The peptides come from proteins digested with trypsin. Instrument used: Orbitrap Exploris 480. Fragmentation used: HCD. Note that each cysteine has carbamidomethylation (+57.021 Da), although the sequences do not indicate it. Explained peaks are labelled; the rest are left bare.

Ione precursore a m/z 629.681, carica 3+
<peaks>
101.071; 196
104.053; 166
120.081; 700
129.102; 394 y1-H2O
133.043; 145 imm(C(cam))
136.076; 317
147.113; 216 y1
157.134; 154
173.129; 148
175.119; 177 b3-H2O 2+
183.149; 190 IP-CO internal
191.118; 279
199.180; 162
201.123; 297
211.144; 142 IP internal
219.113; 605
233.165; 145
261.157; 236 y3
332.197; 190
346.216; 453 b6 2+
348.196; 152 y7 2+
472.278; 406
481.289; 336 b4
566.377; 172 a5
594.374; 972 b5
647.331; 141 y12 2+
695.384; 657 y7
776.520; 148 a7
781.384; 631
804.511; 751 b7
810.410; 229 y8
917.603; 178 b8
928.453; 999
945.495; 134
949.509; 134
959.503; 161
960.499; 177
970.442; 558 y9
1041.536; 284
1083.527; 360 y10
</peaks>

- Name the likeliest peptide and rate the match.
  * RIPNLPIICDPSHIGGK, 99%
Likely interfering peptide: FAIFGNTYQAK [z=2] - b2 219.113, b3 332.197, y7 781.384, y8 928.453, y9 1041.536